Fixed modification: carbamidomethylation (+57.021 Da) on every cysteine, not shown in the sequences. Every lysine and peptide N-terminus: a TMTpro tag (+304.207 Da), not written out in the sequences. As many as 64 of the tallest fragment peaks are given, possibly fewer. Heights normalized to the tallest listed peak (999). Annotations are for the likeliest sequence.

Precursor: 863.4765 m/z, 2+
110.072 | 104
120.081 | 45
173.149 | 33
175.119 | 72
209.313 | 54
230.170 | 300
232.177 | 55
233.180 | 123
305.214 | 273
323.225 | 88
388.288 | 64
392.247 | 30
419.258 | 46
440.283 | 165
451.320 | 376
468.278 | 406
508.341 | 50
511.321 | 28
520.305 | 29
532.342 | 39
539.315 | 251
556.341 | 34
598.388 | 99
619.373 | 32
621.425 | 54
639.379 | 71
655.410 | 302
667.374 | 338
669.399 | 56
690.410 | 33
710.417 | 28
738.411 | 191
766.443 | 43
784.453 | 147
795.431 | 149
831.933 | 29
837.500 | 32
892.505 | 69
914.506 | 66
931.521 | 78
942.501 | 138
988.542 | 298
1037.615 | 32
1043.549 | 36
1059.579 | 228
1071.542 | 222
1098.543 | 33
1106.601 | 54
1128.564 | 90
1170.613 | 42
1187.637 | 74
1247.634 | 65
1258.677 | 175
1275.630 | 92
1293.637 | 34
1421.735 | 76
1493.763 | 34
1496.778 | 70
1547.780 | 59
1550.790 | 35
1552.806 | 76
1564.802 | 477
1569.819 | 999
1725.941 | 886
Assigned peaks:
120.081  Imm-F
305.214  intact tag
440.283  a1
451.320  y1
468.278  b1
511.321  a2
539.315  b2
598.388  y2
639.379  a3
655.410  y3
667.374  b3
710.417  a4
738.411  b4
766.443  y4-H2O
784.453  y4
795.431  b5
914.506  a6
931.521  y5
942.501  b6
988.542  y6
1043.549  a7
1059.579  y7
1071.542  b7
1128.564  b8
1170.613  y8-NH3
1187.637  y8
1247.634  a9
1258.677  y9
1275.630  b9
1725.941  prec
Best match: YAQAGFEGFK
P(correct): 0.99
Runners-up: -
PTMs: only the fixed ones | Elemental formula: C69[13C]14H122N14[15N]4O21 | Monoisotopic mass: 1724.9383 Da | Precursor mass error: +0.1 ppm | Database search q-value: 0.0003 | Protein match: U5 small nuclear ribonucleoprotein 200 kDa helicase (SNRNP200, A0A9F5IMA1) | Location: 419-428 | Protein's organism: Python bivittatus | Precursor neutral mass: 1724.938 Da

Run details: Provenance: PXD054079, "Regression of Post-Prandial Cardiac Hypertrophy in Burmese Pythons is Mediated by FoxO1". Origin (species): Python bivittatus. Conditions of this sample: material: heart ventricle tissue; mixed: pooled feeding timepoints (TMT multiplex). Digestion protease: trypsin. These spectra were measured on Q Exactive HF-X. Fragment m/z values are singly charged equivalents where a charge could be assigned, and as recorded otherwise.